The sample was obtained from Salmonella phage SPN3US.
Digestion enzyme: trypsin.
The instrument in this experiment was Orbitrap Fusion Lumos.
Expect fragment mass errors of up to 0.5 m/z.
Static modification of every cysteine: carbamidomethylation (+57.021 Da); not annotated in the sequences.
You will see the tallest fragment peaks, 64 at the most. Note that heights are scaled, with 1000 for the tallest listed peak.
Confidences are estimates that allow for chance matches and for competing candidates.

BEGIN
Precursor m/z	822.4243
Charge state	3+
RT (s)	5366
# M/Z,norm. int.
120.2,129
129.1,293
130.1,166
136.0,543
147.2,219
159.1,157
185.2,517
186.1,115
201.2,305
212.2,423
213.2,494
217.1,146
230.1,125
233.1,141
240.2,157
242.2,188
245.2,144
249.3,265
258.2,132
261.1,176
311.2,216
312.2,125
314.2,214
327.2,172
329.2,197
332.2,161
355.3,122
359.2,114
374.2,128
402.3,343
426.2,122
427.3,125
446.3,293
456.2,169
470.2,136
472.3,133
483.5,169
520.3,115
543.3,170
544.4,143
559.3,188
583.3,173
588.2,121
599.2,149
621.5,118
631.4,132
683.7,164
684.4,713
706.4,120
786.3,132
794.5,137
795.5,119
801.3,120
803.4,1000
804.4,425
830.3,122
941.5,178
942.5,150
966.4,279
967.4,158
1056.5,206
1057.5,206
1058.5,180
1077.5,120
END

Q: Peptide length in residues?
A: 22 amino acid residues.

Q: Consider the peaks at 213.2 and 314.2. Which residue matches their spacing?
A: A difference of 101.0 is observed; it matches threonine (T), residue mass 101.0.

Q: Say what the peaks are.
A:
  147.2 y(1) +K
  261.1 y(2) +N
  332.2 y(3) +A
  446.3 y(4) +N
  559.3 y(5) +L
  706.4 y(6) +F
  803.4 y(7) +P
  402.3 y(7)++
  966.4 y(8) +Y
  213.2 b(2) +VL
  314.2 b(3) +T
  201.2 b(4)++ +S
  1077.5 y(9)-NH3
  185.2 a(2)
  136.0 imm Y
  967.4 y(8) M+1

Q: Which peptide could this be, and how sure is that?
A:
* VLTSDTLQAELAEQYPFLNANK [99%]